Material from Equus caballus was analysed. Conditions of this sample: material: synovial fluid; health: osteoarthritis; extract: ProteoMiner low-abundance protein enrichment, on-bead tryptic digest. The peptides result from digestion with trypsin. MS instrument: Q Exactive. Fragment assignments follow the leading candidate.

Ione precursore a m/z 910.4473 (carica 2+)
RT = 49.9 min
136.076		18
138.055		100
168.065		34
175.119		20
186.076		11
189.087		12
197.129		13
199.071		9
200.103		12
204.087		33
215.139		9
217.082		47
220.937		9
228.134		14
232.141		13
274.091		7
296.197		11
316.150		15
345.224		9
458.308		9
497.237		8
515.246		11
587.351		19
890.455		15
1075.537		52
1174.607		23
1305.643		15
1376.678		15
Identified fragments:
175.119  y1
232.141  y2
345.224  y3
458.308  y4
587.351  y5
890.455  y8
1075.537  y10
1174.607  y11
1305.643  y12
1376.678  y13
217.082  b2
316.150  b3
515.246  b5
199.071  b2-H2O
497.237  b5-H2O
189.087  a2
200.103  internal-QA
228.134  internal-VQ
ID: SEVQAMVGQSTDELLGR [confident]
Formula: C74H126N22O29S
Theoretical neutral mass: 1818.8782 Da
Mass error: +1.0 ppm
Share of listed intensity explained: 56%
Cleavages seen: 12 of 16
Source protein: Apolipoprotein E (APOE, F6VBP9)
Location: 135-151
Species: Equus caballus
Neutral mass: 1818.880 Da
Stretches of unproven order: S1-E2, G8-Q9, S10-D12